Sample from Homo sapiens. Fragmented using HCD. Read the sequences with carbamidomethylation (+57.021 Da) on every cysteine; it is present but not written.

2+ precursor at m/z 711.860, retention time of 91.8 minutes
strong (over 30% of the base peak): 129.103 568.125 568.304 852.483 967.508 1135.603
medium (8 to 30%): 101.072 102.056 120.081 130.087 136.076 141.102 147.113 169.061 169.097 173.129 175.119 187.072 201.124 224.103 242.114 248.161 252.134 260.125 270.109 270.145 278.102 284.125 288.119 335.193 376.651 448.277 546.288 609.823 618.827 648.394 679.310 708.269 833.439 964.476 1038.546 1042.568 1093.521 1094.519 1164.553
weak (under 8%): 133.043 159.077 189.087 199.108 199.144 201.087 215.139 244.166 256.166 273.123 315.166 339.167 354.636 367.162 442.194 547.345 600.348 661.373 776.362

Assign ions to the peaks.
y1	147.113
y2	248.161
y3	335.193
y4	448.277
y5	547.345
y6	648.394
y8	852.483
y9	967.508
y10	1038.546
y11	1135.603
y11++	568.304
y12++	618.827
b2	187.072
b3	288.119
y1-H2O	129.103
y1-NH3	130.087
y12-H2O++	609.823
b2-H2O	169.061
b3-H2O	270.109
b4-H2O	367.162
a1	102.056
a2	159.077
a3	260.125
int(PA-CO)	141.102
int(PA)	169.097
int(TV-CO)	173.129
int(ST)	189.087
int(TP)	199.108
int(TV)	201.124
int(TPA-H2O)	252.134
int(TPA)	270.145
int(PAD)	284.125
imm. F	120.081

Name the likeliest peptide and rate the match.
1. EGTPADGFTVLSTK [0.99]

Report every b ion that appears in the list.
b2 and b3.